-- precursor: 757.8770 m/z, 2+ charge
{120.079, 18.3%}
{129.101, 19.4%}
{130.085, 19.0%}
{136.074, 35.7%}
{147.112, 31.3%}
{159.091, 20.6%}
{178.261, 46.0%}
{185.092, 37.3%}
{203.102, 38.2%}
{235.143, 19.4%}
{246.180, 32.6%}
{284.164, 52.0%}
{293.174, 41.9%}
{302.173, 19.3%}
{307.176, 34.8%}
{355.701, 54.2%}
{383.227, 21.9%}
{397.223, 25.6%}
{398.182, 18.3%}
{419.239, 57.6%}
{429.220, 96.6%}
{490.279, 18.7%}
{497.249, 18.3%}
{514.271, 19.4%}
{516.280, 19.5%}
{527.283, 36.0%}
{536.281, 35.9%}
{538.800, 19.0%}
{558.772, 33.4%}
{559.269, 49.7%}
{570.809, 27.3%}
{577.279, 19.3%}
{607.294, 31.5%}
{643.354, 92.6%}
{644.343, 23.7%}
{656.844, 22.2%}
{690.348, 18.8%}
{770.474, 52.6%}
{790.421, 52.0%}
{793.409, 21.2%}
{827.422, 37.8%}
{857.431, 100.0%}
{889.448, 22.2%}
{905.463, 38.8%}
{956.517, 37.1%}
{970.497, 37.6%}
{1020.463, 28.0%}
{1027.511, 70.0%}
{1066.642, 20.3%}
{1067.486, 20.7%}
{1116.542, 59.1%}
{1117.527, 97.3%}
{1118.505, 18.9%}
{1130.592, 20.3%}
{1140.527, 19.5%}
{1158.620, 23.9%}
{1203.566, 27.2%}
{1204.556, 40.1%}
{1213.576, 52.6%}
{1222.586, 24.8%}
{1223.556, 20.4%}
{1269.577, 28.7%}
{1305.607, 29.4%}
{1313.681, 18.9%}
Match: TTVWAEHLSDEVK 99%
Modified residues: none; Molecular formula: C67H103N17O23; Backbone bonds with an ion: 8 of 12; Residues whose order the peaks leave open: A5-E6, H7-L8, S9-D10
Ion assignments: 129.101 is y1-H2O; 130.085 is y1-NH3; 147.112 is y1; 159.091 is imm W; 185.092 is b2-H2O; 203.102 is b2; 246.180 is y2; 284.164 is b3-H2O; 302.173 is b3; 559.269 is y5-H2O; 577.279 is y5; 607.294 is y10^2; 827.422 is y7; 1027.511 is y9; 1140.527 is b10; 1213.576 is y10; 1269.577 is b11

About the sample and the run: The sample: organism: Saccharomyces cerevisiae. Protein digestion was performed with trypsin. These are HCD spectra.